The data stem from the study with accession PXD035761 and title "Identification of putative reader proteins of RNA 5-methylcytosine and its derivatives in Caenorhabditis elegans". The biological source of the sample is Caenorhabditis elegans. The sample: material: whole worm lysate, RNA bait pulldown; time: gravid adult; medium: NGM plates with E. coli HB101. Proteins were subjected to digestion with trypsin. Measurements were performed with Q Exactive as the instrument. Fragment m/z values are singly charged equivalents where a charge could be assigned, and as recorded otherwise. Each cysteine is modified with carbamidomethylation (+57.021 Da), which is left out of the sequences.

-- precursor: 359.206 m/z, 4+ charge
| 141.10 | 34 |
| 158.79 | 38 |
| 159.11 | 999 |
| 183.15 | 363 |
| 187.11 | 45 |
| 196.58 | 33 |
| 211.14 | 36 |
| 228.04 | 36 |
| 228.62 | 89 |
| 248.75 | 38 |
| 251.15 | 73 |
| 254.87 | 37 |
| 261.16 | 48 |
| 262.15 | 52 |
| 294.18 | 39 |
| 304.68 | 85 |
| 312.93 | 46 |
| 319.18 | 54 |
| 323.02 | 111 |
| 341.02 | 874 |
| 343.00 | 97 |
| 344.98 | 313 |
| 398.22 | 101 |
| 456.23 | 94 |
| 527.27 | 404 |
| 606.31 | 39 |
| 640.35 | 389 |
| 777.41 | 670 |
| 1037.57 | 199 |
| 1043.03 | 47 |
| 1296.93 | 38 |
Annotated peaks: 159.11: a2; 183.15: internal-PI-CO; 187.11: b2; 211.14: internal-PI; 228.62: y4++; 251.15: internal-IH; 261.16: internal-IF; 262.15: y2; 319.18: y3; 398.22: internal-FIH; 456.23: y4; 527.27: y5; 640.35: y6; 777.41: y7; 1037.57: y9
Likeliest peptide: SVPIFIHLAHGSR
Conf.: near certain
Chemical formula: C66H104N20O16; Calculated monoisotopic mass: 1432.7939 Da; Bonds covered: 8 of 12; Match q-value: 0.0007; Source protein: AMPK1_CBM domain-containing protein (CELE_F46H5.7, H2L049); Protein positions: 75-87; Taxon: Caenorhabditis elegans; Precursor neutral mass: 1432.795 Da; Residues whose order the peaks leave open: S1-V2, P3-I4, F5-I6, S12-R13